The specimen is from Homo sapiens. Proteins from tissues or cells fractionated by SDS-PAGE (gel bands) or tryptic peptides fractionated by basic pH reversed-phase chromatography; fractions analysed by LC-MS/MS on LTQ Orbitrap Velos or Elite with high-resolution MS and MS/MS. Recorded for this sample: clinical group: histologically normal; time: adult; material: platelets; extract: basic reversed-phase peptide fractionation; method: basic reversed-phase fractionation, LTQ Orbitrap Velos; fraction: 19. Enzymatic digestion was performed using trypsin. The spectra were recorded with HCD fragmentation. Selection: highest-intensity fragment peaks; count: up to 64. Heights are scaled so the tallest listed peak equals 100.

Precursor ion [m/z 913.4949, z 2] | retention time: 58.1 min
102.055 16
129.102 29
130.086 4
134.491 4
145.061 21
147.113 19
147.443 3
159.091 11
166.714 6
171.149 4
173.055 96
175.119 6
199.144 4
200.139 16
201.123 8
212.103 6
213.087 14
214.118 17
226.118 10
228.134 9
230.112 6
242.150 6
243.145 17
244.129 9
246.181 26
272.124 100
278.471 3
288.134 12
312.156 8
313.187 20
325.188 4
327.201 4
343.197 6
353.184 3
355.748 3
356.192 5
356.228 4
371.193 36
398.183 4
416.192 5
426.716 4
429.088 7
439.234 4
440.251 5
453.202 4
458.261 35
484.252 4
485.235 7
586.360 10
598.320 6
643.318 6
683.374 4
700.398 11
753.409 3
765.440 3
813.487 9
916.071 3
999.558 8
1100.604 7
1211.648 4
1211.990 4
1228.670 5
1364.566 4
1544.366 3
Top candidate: [+43.0058]-EVVNIQTWINKPDVK
Estimated probability: 0.99
Other candidates: nothing close
Modified residues: carbamylation on the N-terminus
Precursor error: +1.0 ppm
Share of listed intensity explained: 87%
Bonds covered: 13 of 14
Protein match: TBC1 domain family member 23 (TBC1D23, Q9NUY8)
Protein positions: 577-591
Precursor neutral mass: 1824.975 Da
Order taken from the database: P12-D13
Ion assignments: [(102.055, "immonium E"), (129.102, "y1-H2O"), (130.086, "y1-NH3"), (145.061, "a1"), (147.113, "y1"), (159.091, "immonium W"), (171.149, "int. VV-CO"), (173.055, "b1"), (199.144, "int. VV"), (200.139, "int. NI-CO"), (212.103, "int. QT-H2O"), (213.087, "int. PD"), (214.118, "int. VN"), (228.134, "int. NI"), (230.112, "int. QT"), (242.150, "int. IQ"), (243.145, "int. NK"), (244.129, "a2"), (246.181, "y2"), (272.124, "b2"), (288.134, "int. TW"), (312.156, "int. PDV"), (313.187, "int. VVN"), (327.201, "int. VNI"), (343.197, "a3"), (353.184, "b3-H2O"), (356.192, "int. NIQ"), (356.228, "int. INK"), (371.193, "b3"), (398.183, "int. QTW-H2O"), (416.192, "int. QTW"), (440.251, "y4-H2O"), (458.261, "y4"), (485.235, "b4"), (586.360, "y5"), (598.320, "b5"), (683.374, "y6-NH3"), (700.398, "y6"), (813.487, "y7"), (999.558, "y8"), (1100.604, "y9"), (1211.648, "y10-NH3"), (1228.670, "y10")]